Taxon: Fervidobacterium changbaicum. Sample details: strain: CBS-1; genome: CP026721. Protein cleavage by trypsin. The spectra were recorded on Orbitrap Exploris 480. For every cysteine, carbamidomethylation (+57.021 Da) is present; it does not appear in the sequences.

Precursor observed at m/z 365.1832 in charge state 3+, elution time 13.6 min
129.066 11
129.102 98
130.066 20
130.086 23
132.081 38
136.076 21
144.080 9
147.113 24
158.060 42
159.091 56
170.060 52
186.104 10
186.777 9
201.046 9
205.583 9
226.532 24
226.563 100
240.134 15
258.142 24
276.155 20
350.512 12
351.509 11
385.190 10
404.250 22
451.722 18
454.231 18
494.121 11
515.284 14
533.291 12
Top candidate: WKDMEKEK
Match confidence: 99%
Theoretical neutral mass: 1092.5274 Da
Precursor error: +0.4 ppm
Bonds covered: 5 of 7
Protein: ABC transporter substrate-binding protein (CBS1_09695, A0ABX5QTY2)
Protein positions: 238-245
Measured neutral mass: 1092.528 Da
Order not shown by the fragments: K2-M4
Annotation:
y1-H2O: 129.102
y2-NH3++: 130.066
y1-NH3: 130.086
y1: 147.113
imm(W): 159.091
y2-H2O: 258.142
y2: 276.155
y3: 404.250
y7++: 454.231
y4-H2O: 515.284
y4: 533.291